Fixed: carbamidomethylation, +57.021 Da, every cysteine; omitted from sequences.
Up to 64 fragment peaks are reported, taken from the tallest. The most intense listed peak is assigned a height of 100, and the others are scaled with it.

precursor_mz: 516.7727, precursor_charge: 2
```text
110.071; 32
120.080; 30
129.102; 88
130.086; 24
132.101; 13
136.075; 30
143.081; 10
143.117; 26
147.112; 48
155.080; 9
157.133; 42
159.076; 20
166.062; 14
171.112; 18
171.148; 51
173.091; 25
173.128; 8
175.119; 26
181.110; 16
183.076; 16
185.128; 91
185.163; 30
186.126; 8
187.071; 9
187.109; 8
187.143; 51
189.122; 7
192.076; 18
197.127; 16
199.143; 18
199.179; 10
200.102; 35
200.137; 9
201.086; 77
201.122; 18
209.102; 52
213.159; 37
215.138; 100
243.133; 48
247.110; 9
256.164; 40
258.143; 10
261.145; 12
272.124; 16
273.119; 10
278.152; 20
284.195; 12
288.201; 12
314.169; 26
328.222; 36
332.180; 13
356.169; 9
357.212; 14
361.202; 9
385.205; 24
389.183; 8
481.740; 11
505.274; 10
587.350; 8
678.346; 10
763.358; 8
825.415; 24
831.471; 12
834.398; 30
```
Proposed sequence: VVAGMDVVDK
Confidence in the match: 90%
Lower-ranked matches: none
Monoisotopic mass: 1031.5321 Da | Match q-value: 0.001
Marked peaks: 147.112 = y1, 361.202 = y3, 763.358 = y7, 834.398 = y8, 199.143 = b2, 129.102 = y1-H2O, 130.086 = y1-NH3, 171.148 = a2

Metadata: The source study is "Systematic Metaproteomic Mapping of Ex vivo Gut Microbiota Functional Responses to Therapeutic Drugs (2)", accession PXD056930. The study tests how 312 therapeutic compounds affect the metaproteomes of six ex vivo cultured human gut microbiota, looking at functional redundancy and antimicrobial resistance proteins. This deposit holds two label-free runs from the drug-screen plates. Sample details: organism: human gut metagenome; material: feces (ex vivo cultured gut microbiota). Proteins were digested with trypsin. Measured on Orbitrap Exploris 480 (HCD).